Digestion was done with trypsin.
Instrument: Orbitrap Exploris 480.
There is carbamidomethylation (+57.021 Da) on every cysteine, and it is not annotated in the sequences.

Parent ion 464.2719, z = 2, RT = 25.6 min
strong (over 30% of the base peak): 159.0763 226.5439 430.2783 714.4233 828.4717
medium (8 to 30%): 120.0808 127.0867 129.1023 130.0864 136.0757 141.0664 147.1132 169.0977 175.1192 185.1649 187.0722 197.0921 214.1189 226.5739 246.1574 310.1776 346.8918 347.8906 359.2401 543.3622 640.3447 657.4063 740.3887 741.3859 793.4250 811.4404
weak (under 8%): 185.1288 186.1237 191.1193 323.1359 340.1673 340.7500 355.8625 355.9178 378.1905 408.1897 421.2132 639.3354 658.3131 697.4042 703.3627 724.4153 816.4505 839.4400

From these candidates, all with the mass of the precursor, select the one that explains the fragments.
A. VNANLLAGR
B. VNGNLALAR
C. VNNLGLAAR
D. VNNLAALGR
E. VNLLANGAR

Answer: B, VNGNLALAR.

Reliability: 0.99
Peak labels: 175.1192: y1 +R, 246.1574: y2 +A, 359.2401: y3 +L, 430.2783: y4 +A, 543.3622: y5 +L, 657.4063: y6 +N, 714.4233: y7 +G, 828.4717: y8 +N, 214.1189: b2 +VN, 697.4042: y7-17, 811.4404: y8-17, 197.0921: b2-17, 186.1237: a2